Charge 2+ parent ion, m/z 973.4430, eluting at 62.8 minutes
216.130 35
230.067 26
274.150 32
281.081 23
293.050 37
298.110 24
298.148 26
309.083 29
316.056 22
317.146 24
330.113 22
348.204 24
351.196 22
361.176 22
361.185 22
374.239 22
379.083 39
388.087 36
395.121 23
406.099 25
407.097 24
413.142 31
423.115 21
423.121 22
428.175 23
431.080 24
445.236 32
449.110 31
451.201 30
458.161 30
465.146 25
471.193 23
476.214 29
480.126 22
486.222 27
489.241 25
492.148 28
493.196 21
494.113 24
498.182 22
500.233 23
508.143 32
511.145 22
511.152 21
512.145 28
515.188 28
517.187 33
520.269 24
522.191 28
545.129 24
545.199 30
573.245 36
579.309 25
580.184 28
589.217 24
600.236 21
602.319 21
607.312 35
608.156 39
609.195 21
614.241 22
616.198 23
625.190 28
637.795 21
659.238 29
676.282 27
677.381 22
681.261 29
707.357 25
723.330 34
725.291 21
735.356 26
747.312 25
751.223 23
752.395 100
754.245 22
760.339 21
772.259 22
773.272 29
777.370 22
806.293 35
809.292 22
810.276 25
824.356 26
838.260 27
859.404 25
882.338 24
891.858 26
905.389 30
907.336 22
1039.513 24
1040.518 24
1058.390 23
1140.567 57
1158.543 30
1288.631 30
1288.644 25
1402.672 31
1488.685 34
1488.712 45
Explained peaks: b4 at 458.16 | y9^2 at 520.27 | b5 at 545.20 | y5-NH3 at 607.31 | b6 at 659.24 | y7-NH3 at 735.36 | y7 at 752.40 | b14-H2O^2 at 760.34 | b7 at 806.29 | y9 at 1039.51 | y9 isotope at 1040.52 | y10 at 1140.57 | y13 at 1488.71
Match: DNNNSNFTWTGASKYNL
How sure: weak

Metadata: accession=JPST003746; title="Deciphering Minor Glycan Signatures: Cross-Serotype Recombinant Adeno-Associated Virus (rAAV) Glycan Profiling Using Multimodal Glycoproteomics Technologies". Conditions of this sample: organism: adeno-associated virus (recombinant vector); material: purified recombinant AAV vector preparation. Proteins were proteolysed with Asp-N. The instrument was timsTOF fleX MALDI-2.